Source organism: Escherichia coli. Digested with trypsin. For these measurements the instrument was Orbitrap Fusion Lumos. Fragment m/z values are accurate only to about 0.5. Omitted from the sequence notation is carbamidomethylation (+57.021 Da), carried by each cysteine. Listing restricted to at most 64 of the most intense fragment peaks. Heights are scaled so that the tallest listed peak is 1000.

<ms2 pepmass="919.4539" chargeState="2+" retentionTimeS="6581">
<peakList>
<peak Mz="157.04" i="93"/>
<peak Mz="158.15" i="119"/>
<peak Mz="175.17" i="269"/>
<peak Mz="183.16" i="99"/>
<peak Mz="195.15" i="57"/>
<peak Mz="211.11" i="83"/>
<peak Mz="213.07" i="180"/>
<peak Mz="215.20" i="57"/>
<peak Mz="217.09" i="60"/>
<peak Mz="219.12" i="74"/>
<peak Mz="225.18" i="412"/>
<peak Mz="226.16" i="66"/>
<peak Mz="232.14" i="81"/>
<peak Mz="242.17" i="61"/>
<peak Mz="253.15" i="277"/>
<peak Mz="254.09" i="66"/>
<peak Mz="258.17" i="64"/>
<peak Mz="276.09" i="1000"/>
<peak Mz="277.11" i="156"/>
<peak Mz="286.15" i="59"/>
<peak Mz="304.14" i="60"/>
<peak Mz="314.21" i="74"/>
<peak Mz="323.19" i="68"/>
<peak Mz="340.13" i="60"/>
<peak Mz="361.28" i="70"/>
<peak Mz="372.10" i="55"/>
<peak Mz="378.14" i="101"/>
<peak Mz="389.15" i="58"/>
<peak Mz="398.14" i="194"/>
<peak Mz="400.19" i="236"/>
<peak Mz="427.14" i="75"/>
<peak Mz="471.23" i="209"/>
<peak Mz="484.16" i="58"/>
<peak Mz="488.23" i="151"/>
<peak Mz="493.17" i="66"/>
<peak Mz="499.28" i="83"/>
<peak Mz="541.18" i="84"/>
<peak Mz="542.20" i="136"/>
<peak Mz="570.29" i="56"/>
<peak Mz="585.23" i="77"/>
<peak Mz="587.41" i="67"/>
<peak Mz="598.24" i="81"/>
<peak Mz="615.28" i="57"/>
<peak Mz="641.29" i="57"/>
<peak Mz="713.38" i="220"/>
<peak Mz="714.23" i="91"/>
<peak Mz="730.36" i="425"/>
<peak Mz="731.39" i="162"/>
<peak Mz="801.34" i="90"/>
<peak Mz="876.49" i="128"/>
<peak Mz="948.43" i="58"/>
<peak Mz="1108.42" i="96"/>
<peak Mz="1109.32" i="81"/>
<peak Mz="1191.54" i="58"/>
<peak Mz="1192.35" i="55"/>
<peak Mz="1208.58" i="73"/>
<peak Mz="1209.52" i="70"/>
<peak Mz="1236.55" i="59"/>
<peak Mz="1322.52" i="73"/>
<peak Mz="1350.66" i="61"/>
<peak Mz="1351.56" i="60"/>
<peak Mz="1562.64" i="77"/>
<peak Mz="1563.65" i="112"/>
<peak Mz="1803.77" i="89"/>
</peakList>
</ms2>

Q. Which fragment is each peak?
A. [(157.04, "y1-H2O"), (158.15, "y1-NH3"), (175.17, "y1"), (242.17, "a2"), (253.15, "b2-NH3"), (258.17, "y2-H2O"), (276.09, "y2"), (389.15, "a3"), (400.19, "b3-NH3"), (471.23, "y4-NH3"), (488.23, "y4"), (499.28, "b4-NH3"), (585.23, "y5-NH3"), (587.41, "a5"), (598.24, "b5-NH3"), (615.28, "b5"), (713.38, "b6-NH3"), (714.23, "b6-NH3 isotope"), (730.36, "y7 or b6"), (801.34, "b7"), (948.43, "b8"), (1108.42, "y10 or b9"), (1208.58, "a11"), (1236.55, "b11"), (1322.52, "y12"), (1350.66, "b12"), (1351.56, "b12 isotope"), (1562.64, "b14")]

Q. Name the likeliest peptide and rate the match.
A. RLFVVDAFCGANPDTR
Estimated confidence: 99%

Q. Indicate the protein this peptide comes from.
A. Phosphoenolpyruvate carboxykinase (ATP) (pckA, Q8X733), residues 117 to 132.

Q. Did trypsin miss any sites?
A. 1, located after R1.